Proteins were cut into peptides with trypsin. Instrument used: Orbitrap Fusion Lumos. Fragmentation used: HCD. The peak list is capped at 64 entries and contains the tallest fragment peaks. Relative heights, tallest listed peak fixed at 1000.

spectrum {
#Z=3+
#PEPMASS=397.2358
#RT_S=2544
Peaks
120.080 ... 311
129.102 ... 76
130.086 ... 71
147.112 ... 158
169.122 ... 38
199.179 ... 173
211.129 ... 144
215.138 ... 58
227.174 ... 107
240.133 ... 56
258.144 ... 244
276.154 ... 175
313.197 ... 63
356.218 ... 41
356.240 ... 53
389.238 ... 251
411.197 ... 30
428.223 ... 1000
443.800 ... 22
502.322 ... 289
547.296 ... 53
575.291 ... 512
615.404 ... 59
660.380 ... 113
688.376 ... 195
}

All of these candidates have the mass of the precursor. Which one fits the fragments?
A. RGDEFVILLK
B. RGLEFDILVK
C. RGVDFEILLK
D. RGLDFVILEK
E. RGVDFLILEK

Answer: E

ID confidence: secure, 99%
Fragment matches:
ion	m/z
y1	147.112
y2	276.154
y3	389.238
y4	502.322
y5	615.404
b3	313.197
b4	428.223
b5	575.291
b6	688.376
y1-H2O	129.102
y1-NH3	130.086
y2-H2O	258.144
b4-NH3	411.197
a5	547.296
a6	660.380
internal-LI-CO	199.179
internal-LI	227.174
internal-ILE	356.218
F immonium	120.080